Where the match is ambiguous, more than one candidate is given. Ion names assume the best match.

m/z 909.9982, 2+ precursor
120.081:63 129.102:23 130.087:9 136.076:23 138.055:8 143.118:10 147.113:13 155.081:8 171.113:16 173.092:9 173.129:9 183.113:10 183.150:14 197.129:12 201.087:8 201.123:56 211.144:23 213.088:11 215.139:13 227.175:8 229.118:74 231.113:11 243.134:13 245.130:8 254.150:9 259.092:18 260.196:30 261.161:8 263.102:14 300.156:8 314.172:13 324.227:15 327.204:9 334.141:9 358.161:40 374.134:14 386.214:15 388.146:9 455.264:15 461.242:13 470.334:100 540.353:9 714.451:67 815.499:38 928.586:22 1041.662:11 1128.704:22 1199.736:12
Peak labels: Imm-F (120.081), y(1)-18 (129.102), y(1)-17 (130.087), y(1) (147.113), int PL-28 (183.150), int LT-18 (197.129), a(2) (201.123), int PL (211.144), int LT (215.139), int LL (227.175), b(2) (229.118), int PF (245.130), int EE (259.092), y(2) (260.196), int FD (263.102), int PLL (324.227), int FDA (334.141), b(3) (358.161), int PFPL (455.264), y(4) (470.334), y(6) (714.451), y(7) (815.499), y(8) (928.586), y(9) (1041.662), y(10) (1128.704), y(11) (1199.736)
Suggested sequence: VEEFDASLLTPFPLLK
Est. probability: 0.99
Other possibilities: none
Mods: none
Precursor mass error: +0.2 ppm
Share of listed intensity explained: 75%
Cleavages seen: 11 of 15
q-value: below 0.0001
Measured neutral mass: 1817.982 Da
Termini: one end was not made by the enzyme

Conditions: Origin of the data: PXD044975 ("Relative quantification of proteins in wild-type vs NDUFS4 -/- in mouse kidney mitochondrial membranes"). The sample material stems from Mus musculus. Experimental condition: material: kidney mitochondrial membranes; genotype: Ndufs4 knockout (-/-); health: Leigh syndrome model; time: age 4-5 weeks. Digestion enzyme: trypsin. The instrument was Q Exactive HF, and the fragmentation method was HCD.